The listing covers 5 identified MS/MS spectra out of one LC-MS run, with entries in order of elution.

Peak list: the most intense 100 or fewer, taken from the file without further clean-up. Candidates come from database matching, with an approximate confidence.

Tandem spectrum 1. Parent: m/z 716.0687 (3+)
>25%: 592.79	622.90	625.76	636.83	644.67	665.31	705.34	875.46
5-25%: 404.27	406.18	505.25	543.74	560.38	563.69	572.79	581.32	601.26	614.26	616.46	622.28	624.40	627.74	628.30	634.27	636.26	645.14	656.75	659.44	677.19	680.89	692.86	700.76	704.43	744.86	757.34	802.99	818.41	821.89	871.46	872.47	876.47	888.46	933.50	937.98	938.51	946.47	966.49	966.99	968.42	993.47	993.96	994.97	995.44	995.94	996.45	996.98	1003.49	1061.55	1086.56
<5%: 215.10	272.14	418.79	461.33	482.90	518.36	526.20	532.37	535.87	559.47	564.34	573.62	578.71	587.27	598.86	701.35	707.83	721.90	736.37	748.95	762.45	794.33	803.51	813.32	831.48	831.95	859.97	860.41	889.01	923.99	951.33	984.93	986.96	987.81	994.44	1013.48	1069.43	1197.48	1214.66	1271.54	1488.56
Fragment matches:
625.76	b13+++
592.79	b12+++
644.67	b14+++
705.34	y8 or y15++
966.49	b14++
937.98	b13++
888.46	b12++
802.99	b9++
859.97	b11++
831.48	b10++
272.14	y3
762.45	y9
215.10	y2
Rank 1: (tmtpro)-K(tmtpro)VQAPDHGYGGGVGPV [high]
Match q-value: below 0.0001
Observed mass: 2145.184 Da

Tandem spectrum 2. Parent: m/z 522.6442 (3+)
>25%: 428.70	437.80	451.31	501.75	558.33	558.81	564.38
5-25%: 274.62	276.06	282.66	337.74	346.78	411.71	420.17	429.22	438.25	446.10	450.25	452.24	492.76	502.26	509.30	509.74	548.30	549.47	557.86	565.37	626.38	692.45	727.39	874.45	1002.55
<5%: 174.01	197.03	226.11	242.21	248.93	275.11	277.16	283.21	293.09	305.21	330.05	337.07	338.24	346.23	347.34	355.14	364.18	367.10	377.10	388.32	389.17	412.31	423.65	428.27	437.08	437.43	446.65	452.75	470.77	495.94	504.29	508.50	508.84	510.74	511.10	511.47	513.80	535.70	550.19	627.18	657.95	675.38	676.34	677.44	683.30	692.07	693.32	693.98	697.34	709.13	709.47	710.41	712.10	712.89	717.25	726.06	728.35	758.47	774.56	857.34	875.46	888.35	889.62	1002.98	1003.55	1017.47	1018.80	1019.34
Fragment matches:
451.31	y1
558.33	b7++
501.75	b6++
564.38	y2
428.70	b5-H2O++
437.80	b5++
727.39	b4
346.78	y3++
874.45	b5
549.47	b7-H2O++
452.24	y1 13C
565.37	y2 13C
1002.55	b6
492.76	b6-H2O++
420.17	y4++
626.38	b3
282.66	y2++
692.45	y3
875.46	b5 13C
728.35	b4 13C
364.18	b4++
470.77	y5++
693.32	y3 13C
Rank 1: (tmtpro)-TGYTFQLK(tmtpro) [very high]
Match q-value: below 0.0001
Observed mass: 1564.911 Da

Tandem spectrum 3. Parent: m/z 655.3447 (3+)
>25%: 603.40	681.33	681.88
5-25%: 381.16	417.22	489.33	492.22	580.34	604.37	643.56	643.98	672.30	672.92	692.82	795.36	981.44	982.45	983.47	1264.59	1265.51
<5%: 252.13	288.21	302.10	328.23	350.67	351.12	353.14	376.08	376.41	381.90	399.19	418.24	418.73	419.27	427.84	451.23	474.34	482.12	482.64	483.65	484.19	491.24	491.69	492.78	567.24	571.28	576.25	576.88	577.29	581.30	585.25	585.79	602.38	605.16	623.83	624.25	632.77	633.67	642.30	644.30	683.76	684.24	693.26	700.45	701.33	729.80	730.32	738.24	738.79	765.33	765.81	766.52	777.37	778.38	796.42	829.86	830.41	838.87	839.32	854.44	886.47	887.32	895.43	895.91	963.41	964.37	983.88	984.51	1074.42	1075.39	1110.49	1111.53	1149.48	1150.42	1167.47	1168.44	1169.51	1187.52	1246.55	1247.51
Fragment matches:
603.40	b3
681.33	y5
604.37	b3 13C
672.30	y11-H2O++
981.44	y7
795.36	y6
1264.59	y10
692.82	b10++
983.47	b7
492.22	b7++
580.34	y4
982.45	y7 13C
489.33	b2
1265.51	y10 13C
417.22	y3
1167.47	y9
288.21	y2
765.33	b11-H2O++
895.43	b13++
796.42	y6 13C
838.87	b12++
491.24	y7++
1110.49	y8
700.45	b4
642.30	b9++
1168.44	y9 13C
581.30	y4 13C
418.24	y3 13C
1111.53	y8 13C
Rank 1: (tmtpro)-ALNPPGEWNTYEIR [very high]
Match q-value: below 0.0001
Observed mass: 1963.012 Da

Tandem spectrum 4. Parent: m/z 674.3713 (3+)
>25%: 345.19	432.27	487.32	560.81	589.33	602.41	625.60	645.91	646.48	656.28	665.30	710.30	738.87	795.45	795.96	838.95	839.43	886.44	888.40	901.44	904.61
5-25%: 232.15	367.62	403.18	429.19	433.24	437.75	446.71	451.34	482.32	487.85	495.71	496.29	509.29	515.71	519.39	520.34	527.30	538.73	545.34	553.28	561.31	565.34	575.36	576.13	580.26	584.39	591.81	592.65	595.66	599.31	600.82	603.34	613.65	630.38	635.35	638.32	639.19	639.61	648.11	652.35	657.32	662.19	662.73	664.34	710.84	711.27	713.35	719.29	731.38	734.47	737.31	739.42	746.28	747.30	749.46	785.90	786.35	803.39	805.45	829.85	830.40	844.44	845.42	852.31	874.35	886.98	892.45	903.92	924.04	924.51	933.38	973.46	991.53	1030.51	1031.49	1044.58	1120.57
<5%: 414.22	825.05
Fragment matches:
795.45	b13++
432.27	y4
589.33	b9++
602.41	y6
645.91	b10++
738.87	b12++
886.44	b15-H2O++
838.95	b14++
560.81	b8++
345.19	y3
901.44	y9
710.30	b11++
603.34	y6 13C
924.04	b16++
731.38	y7
1030.51	y10
451.34	y9++
545.34	y5
232.15	y2
805.45	b5
991.53	b7
433.24	y4 13C
635.35	b3
892.45	b6
734.47	b4
565.34	y11++
844.44	y8
584.39	y6-H2O
1031.49	y10 13C
527.30	y5-H2O
1120.57	b8
973.46	b7-H2O
515.71	y10++
845.42	y8 13C
713.35	y7-H2O
580.26	b9-H2O++
Rank 1: (tmtpro)-AMQVASVEGLEGLSLGR [very high]
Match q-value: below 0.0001
Observed mass: 2020.092 Da

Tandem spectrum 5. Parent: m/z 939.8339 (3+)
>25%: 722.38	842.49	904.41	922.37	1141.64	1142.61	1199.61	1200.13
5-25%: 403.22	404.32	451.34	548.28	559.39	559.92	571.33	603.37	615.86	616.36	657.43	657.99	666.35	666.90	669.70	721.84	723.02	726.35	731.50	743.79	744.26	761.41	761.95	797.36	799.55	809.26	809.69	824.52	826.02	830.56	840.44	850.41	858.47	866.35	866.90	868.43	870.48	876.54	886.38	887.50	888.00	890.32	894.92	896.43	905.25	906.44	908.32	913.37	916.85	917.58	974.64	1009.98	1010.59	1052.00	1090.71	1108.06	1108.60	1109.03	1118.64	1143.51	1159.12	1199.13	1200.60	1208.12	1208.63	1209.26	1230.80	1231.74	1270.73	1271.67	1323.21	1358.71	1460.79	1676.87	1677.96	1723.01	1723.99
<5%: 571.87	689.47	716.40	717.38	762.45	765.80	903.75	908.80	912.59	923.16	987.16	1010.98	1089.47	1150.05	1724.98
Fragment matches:
1141.64	y10
1142.61	y10 13C
403.22	y3
887.50	b13++
603.37	y5
1208.63	b19++
1108.06	b17++
1676.87	b12
744.26	y13++
571.33	y10++
1460.79	b10
906.44	y16-H2O++
1270.73	y11
1230.80	b8
1231.74	b8 13C
1271.67	y11 13C
716.40	y6
987.16	b15++
689.47	b4
Rank 1: (tmtpro)-VVDALWELTESEPQAEITVDLR [high]
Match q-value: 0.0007
Observed mass: 2816.480 Da

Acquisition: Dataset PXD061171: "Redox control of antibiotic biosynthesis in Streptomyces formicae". Organism(s): Streptomyces formicae. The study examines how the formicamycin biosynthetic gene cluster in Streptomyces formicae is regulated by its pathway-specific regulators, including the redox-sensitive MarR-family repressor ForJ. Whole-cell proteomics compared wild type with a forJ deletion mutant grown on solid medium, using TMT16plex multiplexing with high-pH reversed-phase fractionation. Sample details: material: whole-cell biomass; medium: SFM agar; time: 5 days growth. The protease used was trypsin. Data were collected with CID fragmentation on Orbitrap Eclipse. Fragment masses are of low resolution, good to about 0.5 m/z.